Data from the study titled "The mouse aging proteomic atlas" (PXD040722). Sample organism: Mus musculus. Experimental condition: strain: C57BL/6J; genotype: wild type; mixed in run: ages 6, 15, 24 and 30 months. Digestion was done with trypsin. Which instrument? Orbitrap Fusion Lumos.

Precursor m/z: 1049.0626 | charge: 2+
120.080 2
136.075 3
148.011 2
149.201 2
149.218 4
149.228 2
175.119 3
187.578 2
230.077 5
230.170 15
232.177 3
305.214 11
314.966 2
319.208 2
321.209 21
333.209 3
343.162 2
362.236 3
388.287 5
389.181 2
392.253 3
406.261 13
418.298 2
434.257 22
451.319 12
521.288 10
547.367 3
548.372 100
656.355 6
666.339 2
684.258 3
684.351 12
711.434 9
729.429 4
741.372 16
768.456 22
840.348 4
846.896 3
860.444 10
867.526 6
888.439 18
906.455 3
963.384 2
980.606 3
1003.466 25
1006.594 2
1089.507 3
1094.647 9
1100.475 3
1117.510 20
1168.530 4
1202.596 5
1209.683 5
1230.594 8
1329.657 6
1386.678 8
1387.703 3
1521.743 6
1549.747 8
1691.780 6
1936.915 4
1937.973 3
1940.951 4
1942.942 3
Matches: {"[+304.2071]-ESYGFN[+0.9840]NIVGYPK[+304.2071]": "secure, 99%"}
Modified residues: a TMTpro tag on the N-terminus, deamidation on N6 and a TMTpro tag on K13 | Backbone bonds with an ion: 12 of 12 | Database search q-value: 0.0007 | Species: Mus musculus | Neutral mass: 2096.111 Da | Residues the ladder does not order: none
Interpreted peaks: [(120.08, "imm(F)"), (136.08, "imm(Y)"), (230.08, "int N[+0.9840]N"), (305.21, "cleaved tag"), (343.16, "int N[+0.9840]NI"), (406.26, "a1"), (434.26, "b1"), (451.32, "y1"), (521.29, "b2"), (548.37, "y2"), (656.36, "a3"), (666.34, "b3-H2O"), (684.35, "b3"), (711.43, "y3"), (741.37, "b4"), (768.46, "y4"), (860.44, "a5"), (867.53, "y5"), (888.44, "b5"), (980.61, "y6"), (1003.47, "b6"), (1094.65, "y7"), (1100.48, "b7-NH3"), (1117.51, "b7"), (1202.60, "a8"), (1209.68, "y8"), (1230.59, "b8"), (1329.66, "b9"), (1386.68, "b10"), (1521.74, "a11"), (1549.75, "b11")]